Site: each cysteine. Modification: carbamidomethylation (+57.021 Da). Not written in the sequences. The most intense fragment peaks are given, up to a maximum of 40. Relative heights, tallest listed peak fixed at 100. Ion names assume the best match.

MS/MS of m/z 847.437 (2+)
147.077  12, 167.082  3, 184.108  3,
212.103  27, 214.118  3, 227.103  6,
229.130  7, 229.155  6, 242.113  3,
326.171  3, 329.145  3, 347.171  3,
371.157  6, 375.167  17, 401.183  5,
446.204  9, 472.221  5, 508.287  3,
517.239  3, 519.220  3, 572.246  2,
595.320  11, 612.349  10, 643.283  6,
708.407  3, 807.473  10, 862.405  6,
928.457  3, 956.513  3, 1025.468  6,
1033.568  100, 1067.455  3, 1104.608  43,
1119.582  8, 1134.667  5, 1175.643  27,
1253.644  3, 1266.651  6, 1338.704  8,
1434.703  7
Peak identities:
508.287,y4
595.320,y5 +S
708.407,y6 +I
807.473,y7 +V
1033.568,y9 +PE
1104.608,y10 +A
1175.643,y11 +A
1338.704,y12 +Y
242.113,b3 +GSP
519.220,b5 +NY
572.246,b6-H2O
643.283,b7-H2O
214.118,a3
184.108,internal PN-CO
212.103,internal PN
227.103,internal PE
326.171,internal PEV
375.167,internal PNY
446.204,internal PNYA
517.239,internal PNYAA
Top hit: GSPNYAAPEVISGRLY
Match probability: 90%
Modifications: none
Chemical formula: C76H116N20O24
Theoretical neutral mass: 1692.8471 Da
Explained intensity: 73%
Cleavages seen: 9 of 15
Precursor neutral mass: 1692.859 Da

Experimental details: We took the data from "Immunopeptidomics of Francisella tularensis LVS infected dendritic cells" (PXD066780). Protease digestion: not performed. Spectra were acquired on Q Exactive.